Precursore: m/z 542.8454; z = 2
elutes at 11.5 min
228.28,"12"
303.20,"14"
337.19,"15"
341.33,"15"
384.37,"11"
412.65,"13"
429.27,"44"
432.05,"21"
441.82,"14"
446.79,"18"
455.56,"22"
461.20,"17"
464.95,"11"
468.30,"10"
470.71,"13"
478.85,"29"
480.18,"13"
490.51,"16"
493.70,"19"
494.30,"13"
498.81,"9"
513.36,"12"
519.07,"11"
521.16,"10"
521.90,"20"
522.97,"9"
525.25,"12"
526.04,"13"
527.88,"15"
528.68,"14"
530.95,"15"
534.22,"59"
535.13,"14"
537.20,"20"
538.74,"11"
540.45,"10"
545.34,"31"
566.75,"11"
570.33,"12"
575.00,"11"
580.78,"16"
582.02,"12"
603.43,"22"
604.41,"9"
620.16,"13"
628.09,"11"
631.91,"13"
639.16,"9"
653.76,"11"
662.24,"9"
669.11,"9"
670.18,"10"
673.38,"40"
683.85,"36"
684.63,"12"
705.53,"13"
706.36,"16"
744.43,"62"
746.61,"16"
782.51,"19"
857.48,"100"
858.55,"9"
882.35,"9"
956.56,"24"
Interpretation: KVIAKLEQR
Reliability: confident, 99%
Elemental formula: C48H89N15O13 | Calculated mass: 1083.6764 Da | Bonds covered: 6 of 8 | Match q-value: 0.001 | From protein: Myosin-4 (unc-54, P02566) | Protein positions: 1819-1827 | Species: Caenorhabditis elegans | Measured neutral mass: 1083.676 Da
Assigned peaks: y7 (857.48) | y6 (744.43) | parent-H2O(2+) (534.22) | y7(2+) (429.27) | y5 (673.38) | y4 (545.34) | y8(2+) (478.85) | y8 (956.56) | b7 (782.51) | b3 (341.33) | y5(2+) (337.19) | y2 (303.20) | b2 (228.28) | b5 (540.45) | y7 iso1 (858.55)

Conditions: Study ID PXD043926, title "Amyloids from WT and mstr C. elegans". The origin of the sample is Caenorhabditis elegans. Conditions of this sample: strain: N2; genotype: wild type; material: whole worms; time: young adult; extract: amyloid enrichment (water-recovered, NaCl-precipitated insoluble fraction). Protease: trypsin. The measurements used Orbitrap Fusion Lumos as the mass spectrometer and HCD for fragmentation. Fragments were measured at unit resolution, so match them within 0.5 m/z.